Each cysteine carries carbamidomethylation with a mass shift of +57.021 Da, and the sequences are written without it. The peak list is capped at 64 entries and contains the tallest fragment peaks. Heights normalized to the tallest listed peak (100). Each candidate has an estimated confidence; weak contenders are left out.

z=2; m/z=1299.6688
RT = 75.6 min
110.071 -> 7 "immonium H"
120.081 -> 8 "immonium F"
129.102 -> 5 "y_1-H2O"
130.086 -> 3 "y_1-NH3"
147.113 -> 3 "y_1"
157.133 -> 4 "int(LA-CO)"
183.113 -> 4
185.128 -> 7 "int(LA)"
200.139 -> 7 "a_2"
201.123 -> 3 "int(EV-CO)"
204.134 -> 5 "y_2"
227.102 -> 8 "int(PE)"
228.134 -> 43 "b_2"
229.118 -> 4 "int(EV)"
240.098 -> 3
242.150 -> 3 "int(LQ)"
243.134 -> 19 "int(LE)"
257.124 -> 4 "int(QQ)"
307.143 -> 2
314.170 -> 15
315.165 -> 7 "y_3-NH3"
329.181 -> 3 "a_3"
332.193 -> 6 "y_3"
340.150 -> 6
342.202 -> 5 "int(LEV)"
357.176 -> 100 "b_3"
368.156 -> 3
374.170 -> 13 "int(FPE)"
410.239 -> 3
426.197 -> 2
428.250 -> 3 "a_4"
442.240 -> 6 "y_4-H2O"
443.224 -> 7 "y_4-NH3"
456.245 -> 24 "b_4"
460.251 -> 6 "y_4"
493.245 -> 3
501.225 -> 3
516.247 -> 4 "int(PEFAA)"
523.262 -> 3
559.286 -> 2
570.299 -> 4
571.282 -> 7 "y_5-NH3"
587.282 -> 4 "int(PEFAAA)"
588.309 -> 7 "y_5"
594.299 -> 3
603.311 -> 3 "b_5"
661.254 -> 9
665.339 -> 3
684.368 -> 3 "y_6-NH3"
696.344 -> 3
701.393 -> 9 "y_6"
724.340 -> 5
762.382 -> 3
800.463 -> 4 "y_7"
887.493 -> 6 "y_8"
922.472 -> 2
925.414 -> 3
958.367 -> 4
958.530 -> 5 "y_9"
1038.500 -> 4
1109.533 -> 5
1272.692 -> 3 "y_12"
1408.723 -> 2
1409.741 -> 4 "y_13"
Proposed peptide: [Carbamyl]-ALEVFPEFAAAHSNLASVLQQQGK (firm)
Mods: carbamylation on the N-terminus; Elemental formula: C116H180N32O36; Matched intensity: 79%; Species: Homo sapiens; Precursor neutral mass: 2597.323 Da; Order taken from the database: A1-L2, P6-A11, S13-L15

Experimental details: Species of origin: Homo sapiens. Proteolysis: trypsin. These are HCD spectra.